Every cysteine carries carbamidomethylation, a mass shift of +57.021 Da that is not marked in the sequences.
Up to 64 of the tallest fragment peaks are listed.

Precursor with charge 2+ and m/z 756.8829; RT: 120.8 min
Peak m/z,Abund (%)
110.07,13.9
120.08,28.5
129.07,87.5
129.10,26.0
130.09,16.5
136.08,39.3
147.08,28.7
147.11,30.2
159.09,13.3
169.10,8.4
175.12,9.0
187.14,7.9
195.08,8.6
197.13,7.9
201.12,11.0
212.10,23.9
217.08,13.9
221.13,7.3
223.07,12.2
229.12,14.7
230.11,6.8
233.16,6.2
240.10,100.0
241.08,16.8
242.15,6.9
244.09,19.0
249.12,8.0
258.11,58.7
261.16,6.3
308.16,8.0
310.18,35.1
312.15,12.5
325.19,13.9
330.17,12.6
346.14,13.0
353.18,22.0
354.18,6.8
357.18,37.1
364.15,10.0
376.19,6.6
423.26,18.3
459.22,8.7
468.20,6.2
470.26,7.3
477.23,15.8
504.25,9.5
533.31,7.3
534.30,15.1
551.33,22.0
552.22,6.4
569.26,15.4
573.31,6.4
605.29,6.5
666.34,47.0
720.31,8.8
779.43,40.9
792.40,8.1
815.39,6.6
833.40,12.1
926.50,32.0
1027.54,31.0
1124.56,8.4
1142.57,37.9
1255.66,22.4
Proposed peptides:
1. EQLDTFIDQLYK, probability 99%
Elemental formula: C69H105N15O23 | Matched intensity: 69% | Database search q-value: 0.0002 | Organism: Mus musculus | Precursor neutral mass: 1511.751 Da | Order taken from the database: E1-Q2, D8-Q9
Assigned peaks: {"120.08": "immonium F", "129.10": "y1-H2O", "130.09": "y1-NH3", "136.08": "immonium Y", "147.11": "y1", "201.12": "internal LD-CO", "217.08": "internal DT", "221.13": "internal TF-CO", "229.12": "internal LD", "230.11": "a2", "233.16": "internal FI-CO", "240.10": "b2-H2O", "242.15": "internal QL", "244.09": "internal DQ", "249.12": "internal TF", "258.11": "b2", "261.16": "internal FI", "310.18": "y2", "312.15": "internal LDT-H2O", "330.17": "internal LDT", "346.14": "internal DTF-H2O", "353.18": "b3-H2O", "357.18": "internal QLD", "364.15": "internal DTF", "376.19": "internal FID", "423.26": "y3", "468.20": "b4-H2O", "477.23": "internal LDTF", "504.25": "internal FIDQ", "569.26": "b5-H2O", "666.34": "y5", "779.43": "y6", "926.50": "y7", "1027.54": "y8", "1124.56": "y9-H2O", "1142.57": "y9", "1255.66": "y10"}

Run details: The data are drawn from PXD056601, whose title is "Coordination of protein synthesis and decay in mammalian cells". The sample comes from Mus musculus. Proteins were subjected to digestion with trypsin. These are HCD spectra acquired on Orbitrap Exploris 480.